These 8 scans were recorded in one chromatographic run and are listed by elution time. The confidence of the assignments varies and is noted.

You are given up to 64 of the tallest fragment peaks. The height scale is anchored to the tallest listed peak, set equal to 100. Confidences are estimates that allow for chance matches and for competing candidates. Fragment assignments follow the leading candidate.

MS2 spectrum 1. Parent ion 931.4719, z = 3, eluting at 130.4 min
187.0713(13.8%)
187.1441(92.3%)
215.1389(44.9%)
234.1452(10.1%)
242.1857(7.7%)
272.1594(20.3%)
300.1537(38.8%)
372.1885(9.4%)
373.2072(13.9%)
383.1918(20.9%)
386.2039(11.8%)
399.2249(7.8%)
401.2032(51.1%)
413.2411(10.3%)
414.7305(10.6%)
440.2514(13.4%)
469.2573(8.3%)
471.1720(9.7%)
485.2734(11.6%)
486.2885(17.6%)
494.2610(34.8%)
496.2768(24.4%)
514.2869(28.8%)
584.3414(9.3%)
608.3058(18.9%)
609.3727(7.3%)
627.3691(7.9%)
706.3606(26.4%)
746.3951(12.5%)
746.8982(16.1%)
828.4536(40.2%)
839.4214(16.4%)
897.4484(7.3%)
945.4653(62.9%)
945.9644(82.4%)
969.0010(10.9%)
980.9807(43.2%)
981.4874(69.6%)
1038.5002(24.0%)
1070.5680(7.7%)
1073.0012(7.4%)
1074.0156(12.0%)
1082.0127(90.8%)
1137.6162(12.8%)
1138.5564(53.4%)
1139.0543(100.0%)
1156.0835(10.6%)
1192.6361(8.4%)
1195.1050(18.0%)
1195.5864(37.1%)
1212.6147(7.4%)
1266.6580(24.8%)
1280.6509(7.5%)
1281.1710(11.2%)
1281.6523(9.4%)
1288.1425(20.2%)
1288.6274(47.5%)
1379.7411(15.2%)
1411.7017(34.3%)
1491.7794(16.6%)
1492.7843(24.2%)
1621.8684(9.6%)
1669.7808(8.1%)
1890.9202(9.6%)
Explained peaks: internal GE = 187.0713; a2 = 187.1441; b2 = 215.1389; y2 = 234.1452; b3 = 272.1594; internal IGE = 300.1537; a4 = 373.2072; b4-H2O = 383.1918; b4 = 401.2032; internal IGEI = 413.2411; a5 = 486.2885; y4 = 494.2610; b5-H2O = 496.2768; b5 = 514.2869; y5 = 608.3058; b6 = 627.3691; y13++ = 746.3951; y13++ isotope = 746.8982; y15++ = 839.4214; y17++ = 945.4653; y17++ isotope = 945.9644; y18++ = 980.9807; y18++ isotope = 981.4874; y19++ = 1038.5002; y20-H2O++ = 1073.0012; y20++ = 1082.0127; y21++ = 1138.5564; y21++ isotope = 1139.0543; y22++ = 1195.1050; y24++ = 1288.1425; y13 = 1491.7794; y13 isotope = 1492.7843
Candidates:
  TIGEIISDAPDADGEVVRTIENPYSK as its M+3 isotope [almost certain]
Monoisotopic mass: 2788.3767 Da | Share of listed intensity explained: 70%

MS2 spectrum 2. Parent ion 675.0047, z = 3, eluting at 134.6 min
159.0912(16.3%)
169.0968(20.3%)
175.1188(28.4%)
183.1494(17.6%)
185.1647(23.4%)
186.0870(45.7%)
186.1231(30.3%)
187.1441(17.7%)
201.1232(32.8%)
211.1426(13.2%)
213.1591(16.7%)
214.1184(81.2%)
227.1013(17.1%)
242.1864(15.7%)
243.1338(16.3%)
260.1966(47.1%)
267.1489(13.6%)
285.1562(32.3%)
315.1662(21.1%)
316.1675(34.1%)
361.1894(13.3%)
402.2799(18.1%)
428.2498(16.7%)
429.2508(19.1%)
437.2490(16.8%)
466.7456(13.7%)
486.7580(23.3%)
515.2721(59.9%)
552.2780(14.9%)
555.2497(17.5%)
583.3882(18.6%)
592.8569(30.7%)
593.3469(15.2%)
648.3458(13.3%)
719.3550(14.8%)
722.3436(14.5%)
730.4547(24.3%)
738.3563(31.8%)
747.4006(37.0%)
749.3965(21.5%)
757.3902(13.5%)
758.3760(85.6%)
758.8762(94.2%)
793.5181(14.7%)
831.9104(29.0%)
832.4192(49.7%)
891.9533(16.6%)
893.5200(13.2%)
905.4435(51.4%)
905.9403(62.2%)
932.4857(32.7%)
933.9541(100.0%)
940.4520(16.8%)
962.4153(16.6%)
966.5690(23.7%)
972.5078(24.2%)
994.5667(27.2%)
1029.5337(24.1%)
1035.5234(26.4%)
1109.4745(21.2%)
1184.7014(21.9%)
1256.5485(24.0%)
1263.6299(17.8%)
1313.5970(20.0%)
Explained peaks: imm W = 159.0912; y1 = 175.1188; b2 = 186.0870; b3 = 285.1562; y3 = 437.2490; y4 = 552.2780; y5 = 738.3563; y8 = 1035.5234
Candidates:
  GQVITGDISDPSLWDYVR as its M+2 isotope [highly likely]
Monoisotopic mass: 2019.9902 Da | Share of listed intensity explained: 12%

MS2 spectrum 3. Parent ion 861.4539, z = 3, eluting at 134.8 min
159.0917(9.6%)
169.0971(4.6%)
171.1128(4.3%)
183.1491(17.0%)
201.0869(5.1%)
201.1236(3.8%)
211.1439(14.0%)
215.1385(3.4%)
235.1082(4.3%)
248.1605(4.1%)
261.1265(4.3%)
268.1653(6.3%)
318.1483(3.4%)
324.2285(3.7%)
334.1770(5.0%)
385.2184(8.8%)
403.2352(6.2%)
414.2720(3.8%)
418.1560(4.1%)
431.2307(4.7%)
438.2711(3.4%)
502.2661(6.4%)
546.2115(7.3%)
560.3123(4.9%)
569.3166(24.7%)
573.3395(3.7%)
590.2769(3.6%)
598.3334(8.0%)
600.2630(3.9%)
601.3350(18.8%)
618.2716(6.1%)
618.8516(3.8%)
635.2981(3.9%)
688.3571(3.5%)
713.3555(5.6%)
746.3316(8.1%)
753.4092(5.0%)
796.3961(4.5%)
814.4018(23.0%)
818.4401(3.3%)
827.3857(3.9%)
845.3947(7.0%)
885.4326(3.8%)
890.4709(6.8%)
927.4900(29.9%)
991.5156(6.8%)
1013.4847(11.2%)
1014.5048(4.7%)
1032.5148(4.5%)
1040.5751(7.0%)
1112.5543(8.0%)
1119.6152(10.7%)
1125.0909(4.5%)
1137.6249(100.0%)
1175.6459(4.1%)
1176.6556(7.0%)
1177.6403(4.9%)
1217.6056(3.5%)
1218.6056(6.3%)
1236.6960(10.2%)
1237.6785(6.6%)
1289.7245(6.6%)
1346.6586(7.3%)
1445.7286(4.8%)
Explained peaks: imm W = 159.0917; internal PA = 169.0971; b2 = 171.1128; internal PI-CO = 183.1491; internal SL = 201.1236; internal PI = 211.1439; internal IT = 215.1385; y2 = 248.1605; internal PAV = 268.1653; internal PII = 324.2285; b3 = 334.1770; y3 = 385.2184; a4 = 403.2352; internal C[Propionamide]GW = 418.1560; b4 = 431.2307; internal QVPI = 438.2711; b5 = 502.2661; internal C[Propionamide]GWQ = 546.2115; y10-H2O++ = 560.3123; y10++ = 569.3166; a6 = 573.3395; y5 = 598.3334; b6 = 601.3350; y11++ = 618.8516; y6 = 713.3555; y7-H2O = 796.3961; y7 = 814.4018; y8 = 927.4900; y17++ = 991.5156; b10-H2O = 1014.5048; b10 = 1032.5148; y9 = 1040.5751; y10-H2O = 1119.6152; y20++ = 1125.0909; y10 = 1137.6249; b11 = 1218.6056; y11 = 1236.6960; b12 = 1346.6586; b13 = 1445.7286
Candidates:
  LGYPAVSLC[Propionamide]GWQVPIITDNVHTK [more likely than not]

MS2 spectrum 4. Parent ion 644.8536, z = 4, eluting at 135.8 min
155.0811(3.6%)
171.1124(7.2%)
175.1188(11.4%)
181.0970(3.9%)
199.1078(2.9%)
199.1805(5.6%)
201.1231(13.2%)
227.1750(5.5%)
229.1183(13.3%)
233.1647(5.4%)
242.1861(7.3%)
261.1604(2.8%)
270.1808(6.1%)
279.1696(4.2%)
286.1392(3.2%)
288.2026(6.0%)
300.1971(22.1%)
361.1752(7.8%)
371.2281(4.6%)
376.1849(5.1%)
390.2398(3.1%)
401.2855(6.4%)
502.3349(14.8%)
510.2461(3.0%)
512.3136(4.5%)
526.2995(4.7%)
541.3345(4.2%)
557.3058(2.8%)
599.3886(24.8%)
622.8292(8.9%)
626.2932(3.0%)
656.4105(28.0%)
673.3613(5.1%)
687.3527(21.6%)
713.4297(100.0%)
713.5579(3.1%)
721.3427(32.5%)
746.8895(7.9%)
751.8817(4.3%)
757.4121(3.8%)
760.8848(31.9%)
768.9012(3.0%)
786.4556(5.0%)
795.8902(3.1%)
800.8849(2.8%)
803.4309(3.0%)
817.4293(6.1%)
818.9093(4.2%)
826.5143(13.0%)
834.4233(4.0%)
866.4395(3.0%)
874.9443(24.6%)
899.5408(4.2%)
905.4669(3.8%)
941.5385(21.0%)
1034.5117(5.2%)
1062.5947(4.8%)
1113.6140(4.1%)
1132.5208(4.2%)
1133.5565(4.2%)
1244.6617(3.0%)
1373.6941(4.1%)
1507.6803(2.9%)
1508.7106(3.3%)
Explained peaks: internal GP = 155.0811; internal GL = 171.1124; y1 = 175.1188; internal PT-H2O = 181.0970; internal PT = 199.1078; internal LI-CO = 199.1805; internal DL-CO = 201.1231; internal LI = 227.1750; internal DL = 229.1183; internal FI-CO = 233.1647; b2 = 242.1861; internal FI = 261.1604; internal DIG = 286.1392; y2 = 288.2026; y5++ = 300.1971; b3 = 371.2281; internal FID = 376.1849; y3 = 401.2855; y4 = 502.3349; b5 = 541.3345; b10++ = 557.3058; y5 = 599.3886; b11++ = 622.8292; y6 = 656.4105; b12++ = 687.3527; y7 = 713.4297; b13-H2O++ = 751.8817; b7 = 757.4121; b13++ = 760.8848; b14++ = 817.4293; y8 = 826.5143; b15++ = 874.9443; y9 = 941.5385; b10 = 1113.6140; b11 = 1244.6617; b12 = 1373.6941
Candidates:
  LKEGLTDKDLMEFIDIGGPTLIR as its M+2 isotope [almost certain]
Monoisotopic mass: 2573.3775 Da | Share of listed intensity explained: 76%

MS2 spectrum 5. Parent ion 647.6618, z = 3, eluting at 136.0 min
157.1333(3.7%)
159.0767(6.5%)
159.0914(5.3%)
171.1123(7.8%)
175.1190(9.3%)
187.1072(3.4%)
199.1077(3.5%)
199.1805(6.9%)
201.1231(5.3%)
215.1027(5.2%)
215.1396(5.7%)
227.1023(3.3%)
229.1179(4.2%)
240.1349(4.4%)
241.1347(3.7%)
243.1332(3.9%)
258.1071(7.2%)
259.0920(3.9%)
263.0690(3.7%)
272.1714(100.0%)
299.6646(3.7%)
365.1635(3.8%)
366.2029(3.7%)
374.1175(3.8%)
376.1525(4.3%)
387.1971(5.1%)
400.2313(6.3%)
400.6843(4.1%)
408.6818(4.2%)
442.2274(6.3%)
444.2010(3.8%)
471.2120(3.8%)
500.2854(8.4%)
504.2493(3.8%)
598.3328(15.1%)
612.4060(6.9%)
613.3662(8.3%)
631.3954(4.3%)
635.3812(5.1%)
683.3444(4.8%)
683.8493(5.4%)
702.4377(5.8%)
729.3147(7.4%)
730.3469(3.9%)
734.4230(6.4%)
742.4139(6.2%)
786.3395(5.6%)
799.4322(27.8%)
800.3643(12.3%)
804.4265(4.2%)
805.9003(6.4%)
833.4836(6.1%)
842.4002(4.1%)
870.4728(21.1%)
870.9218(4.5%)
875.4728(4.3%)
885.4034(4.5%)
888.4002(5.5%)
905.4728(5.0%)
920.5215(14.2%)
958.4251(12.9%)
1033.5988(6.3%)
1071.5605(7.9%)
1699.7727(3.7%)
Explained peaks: b2 = 159.0767; internal VA = 171.1123; y1 = 175.1190; internal PE-CO = 199.1077; internal ID-CO = 201.1231; internal EI-CO = 215.1396; internal PE = 227.1023; internal ID = 229.1179; internal EI = 243.1332; internal AGE = 258.1071; y2 = 272.1714; y3 = 387.1971; y4 = 500.2854; y5 = 613.3662; y6 = 742.4139; y7 = 799.4322; y8 = 870.4728; b10 = 958.4251
Candidates:
  ASPETC[Carbamidomethyl]VAAAIAGEIIDPR [almost certain]
Monoisotopic mass: 1939.9673 Da | Precursor error: -1.9 ppm | Share of listed intensity explained: 50%

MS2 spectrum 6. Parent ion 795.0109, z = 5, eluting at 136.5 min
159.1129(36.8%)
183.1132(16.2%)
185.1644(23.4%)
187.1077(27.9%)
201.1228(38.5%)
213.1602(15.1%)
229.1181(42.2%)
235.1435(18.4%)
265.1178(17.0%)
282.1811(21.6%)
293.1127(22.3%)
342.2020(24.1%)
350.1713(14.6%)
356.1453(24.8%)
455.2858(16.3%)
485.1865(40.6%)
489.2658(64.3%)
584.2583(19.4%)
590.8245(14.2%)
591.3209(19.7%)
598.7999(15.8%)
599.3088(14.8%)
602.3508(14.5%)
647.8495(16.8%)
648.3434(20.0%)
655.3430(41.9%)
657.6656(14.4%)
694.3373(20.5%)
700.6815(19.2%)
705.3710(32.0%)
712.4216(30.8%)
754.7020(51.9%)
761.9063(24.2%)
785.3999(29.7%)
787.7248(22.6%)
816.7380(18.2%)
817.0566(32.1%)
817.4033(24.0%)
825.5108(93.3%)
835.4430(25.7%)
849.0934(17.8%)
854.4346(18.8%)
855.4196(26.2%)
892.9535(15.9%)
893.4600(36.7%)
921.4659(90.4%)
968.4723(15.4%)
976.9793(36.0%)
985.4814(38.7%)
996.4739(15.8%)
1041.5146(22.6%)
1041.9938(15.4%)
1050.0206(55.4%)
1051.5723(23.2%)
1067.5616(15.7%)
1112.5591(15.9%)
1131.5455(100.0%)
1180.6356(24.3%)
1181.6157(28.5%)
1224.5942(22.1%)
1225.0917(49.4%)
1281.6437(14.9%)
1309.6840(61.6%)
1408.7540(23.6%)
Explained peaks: internal VI-CO = 185.1644; y2-NH3 = 187.1077; a2 = 201.1228; internal VI = 213.1602; b2 = 229.1181; internal YE-CO = 265.1178; internal YE = 293.1127; b3 = 342.2020; internal SVY = 350.1713; internal PEE = 356.1453; b4 = 455.2858; internal PEEE = 485.1865; y5 = 489.2658; internal PEEEV = 584.2583; b10++ = 590.8245; b10++ isotope = 591.3209; y6 = 602.3508; y12++ = 647.8495; b11++ = 655.3430; y13++ = 705.3710; b6 = 712.4216; y20+++ = 754.7020; y14++ = 761.9063; y21+++ = 787.7248; y22+++ = 816.7380; b7 = 825.5108; y15++ = 835.4430; y23+++ = 854.4346; y16++ = 892.9535; y16++ isotope = 893.4600; y17++ = 921.4659; y18-NH3++ = 976.9793; y18++ = 985.4814; y19-NH3++ = 1041.5146; y19++ = 1050.0206; y20++ = 1131.5455; b10 = 1180.6356; y11 = 1181.6157; y22++ = 1224.5942; y22++ isotope = 1225.0917; b11 = 1309.6840; b12 = 1408.7540
Candidates:
  IDIIKEIPEEEVISVYEQGDFIDLC[Carbamidomethyl]KGPHLPSTGK as its M+2 isotope [almost certain]
Monoisotopic mass: 3968.0129 Da | Share of listed intensity explained: 76%

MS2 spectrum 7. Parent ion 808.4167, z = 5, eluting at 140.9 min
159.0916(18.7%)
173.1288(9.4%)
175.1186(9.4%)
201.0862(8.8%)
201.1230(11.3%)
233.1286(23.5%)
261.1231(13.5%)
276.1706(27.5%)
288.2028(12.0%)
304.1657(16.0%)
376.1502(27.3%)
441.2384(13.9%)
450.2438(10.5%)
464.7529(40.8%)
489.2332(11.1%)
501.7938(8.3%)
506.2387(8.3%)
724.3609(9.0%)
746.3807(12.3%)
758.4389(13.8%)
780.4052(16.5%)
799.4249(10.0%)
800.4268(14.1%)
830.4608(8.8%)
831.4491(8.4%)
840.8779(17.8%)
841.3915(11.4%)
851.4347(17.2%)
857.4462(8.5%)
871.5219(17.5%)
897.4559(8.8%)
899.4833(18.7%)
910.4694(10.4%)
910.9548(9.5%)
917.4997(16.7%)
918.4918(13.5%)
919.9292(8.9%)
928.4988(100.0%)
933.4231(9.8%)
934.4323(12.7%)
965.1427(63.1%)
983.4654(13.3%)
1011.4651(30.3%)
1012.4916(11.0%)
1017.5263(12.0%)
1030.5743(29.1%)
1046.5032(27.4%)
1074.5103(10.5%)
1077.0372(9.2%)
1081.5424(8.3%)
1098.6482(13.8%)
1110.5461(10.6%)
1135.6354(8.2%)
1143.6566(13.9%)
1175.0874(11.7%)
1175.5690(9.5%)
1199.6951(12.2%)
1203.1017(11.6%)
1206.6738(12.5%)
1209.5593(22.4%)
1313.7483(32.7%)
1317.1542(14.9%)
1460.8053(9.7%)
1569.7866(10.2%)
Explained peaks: imm W = 159.0916; a2 = 173.1288; b2 = 201.1230; internal PYD = 376.1502; b9-H2O++ = 450.2438; y7++ = 464.7529; internal LPYD = 489.2332; b8 = 830.4608; y6 = 831.4491; b9-H2O = 899.4833; y15++ = 910.4694; b9 = 917.4997; y7 = 928.4988; y24+++ = 965.1427; b10 = 1030.5743; y18++ = 1081.5424; b11 = 1143.6566; y20++ = 1203.1017; y22++ = 1317.1542; y13 = 1569.7866
Candidates:
  ISKTEAVTSLLPYDLGWENVHIGPSDWVPWLNDRK as its M+2 isotope [highly likely]
Monoisotopic mass: 4035.0531 Da | Share of listed intensity explained: 42%

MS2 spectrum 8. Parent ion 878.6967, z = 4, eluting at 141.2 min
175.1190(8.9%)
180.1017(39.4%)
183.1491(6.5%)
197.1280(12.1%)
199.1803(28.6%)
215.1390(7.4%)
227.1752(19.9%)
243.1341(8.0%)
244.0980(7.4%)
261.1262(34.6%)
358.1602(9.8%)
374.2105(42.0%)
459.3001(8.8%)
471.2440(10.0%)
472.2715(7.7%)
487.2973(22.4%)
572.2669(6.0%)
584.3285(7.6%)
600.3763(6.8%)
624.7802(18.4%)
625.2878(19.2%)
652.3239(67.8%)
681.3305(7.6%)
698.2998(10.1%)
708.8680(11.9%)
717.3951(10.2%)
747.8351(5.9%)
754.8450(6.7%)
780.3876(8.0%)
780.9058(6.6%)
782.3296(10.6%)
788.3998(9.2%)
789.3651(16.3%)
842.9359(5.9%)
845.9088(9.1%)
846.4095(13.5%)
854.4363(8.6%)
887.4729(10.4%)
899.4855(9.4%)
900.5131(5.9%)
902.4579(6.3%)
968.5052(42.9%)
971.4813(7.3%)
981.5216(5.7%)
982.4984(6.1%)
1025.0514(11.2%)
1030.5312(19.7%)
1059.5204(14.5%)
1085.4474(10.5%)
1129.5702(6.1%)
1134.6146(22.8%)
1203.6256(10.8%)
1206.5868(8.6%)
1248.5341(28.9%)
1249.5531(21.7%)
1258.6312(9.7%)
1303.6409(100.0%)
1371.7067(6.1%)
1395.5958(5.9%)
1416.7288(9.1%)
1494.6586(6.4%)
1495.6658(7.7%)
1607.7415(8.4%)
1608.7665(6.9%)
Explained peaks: y1 = 175.1190; b2-CH4SO = 197.1280; b2 = 261.1262; internal EEV = 358.1602; b3 = 374.2105; a4 = 459.3001; b4 = 487.2973; b5 = 600.3763; y11++ = 652.3239; y12++ = 708.8680; y6 = 788.3998; y7 = 887.4729; y9 = 1059.5204; y10 = 1206.5868; y11 = 1303.6409; y12 = 1416.7288
Candidates:
  LM[Oxidation]LLLPDEEEKEEVYFVIPFGDVHEYALR as its M+2 isotope [highly likely]
Monoisotopic mass: 3508.7476 Da | Share of listed intensity explained: 40%

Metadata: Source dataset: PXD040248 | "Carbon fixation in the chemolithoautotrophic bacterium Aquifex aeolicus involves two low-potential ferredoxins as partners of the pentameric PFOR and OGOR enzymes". Biological source: Aquifex aeolicus. Recorded for this sample: strain: VF5; material: cells; medium: SME mineral medium with H2/CO2 and thiosulfate; time: late exponential phase; extract: soluble fraction. Digestion enzyme: trypsin. Fragmentation was carried out by HCD, with Q Exactive as the instrument.